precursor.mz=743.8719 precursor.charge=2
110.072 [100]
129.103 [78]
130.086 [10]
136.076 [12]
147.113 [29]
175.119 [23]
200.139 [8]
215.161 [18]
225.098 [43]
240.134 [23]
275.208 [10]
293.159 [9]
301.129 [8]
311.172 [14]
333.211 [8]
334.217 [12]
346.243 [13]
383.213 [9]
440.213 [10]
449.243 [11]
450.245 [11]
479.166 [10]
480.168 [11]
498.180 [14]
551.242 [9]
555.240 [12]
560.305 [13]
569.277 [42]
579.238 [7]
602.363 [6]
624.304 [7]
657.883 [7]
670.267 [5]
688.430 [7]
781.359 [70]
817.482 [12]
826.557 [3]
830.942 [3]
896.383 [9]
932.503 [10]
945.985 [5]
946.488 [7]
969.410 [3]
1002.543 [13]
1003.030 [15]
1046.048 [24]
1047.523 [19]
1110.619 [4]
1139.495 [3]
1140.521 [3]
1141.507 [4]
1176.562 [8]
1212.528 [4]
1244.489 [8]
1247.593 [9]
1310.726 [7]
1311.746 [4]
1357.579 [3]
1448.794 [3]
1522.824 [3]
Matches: {"(-17.03)-QKAEDDETLQAKK": "99%"}
Modified residues: cyclisation to pyroglutamate on the N-terminus
Formula: C62H103N17O25
Monoisotopic mass: 1485.7311 Da
Intensity explained: 34%
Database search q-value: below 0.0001
Protein: Treacle protein (Tcof1, O08784)
Protein positions: 63-75
Taxon: Mus musculus
Annotated peaks:
129.103 → y1-H2O+
130.086 → y1-NH3+
147.113 → y1+
240.134 → b2+
275.208 → y2+
293.159 → b3-H2O+
311.172 → b3+
346.243 → y3+
440.213 → b4+
555.240 → b5+
624.304 → y11++
670.267 → b6+
688.430 → y6+
817.482 → y7+
932.503 → y8+
1047.523 → y9+
1141.507 → b10+
1176.562 → y10+
1212.528 → b11+
1247.593 → y11+

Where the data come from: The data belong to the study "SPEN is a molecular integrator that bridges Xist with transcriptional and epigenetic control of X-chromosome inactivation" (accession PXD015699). This sample is of Mus musculus origin. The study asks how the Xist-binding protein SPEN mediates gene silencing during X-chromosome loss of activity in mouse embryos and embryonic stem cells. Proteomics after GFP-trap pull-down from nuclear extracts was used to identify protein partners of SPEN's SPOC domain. Recorded for this sample: material: nuclear extract; extract: GFP-trap immunoprecipitate. Protease: trypsin. Which instrument and fragmentation? Q Exactive HF-X and HCD.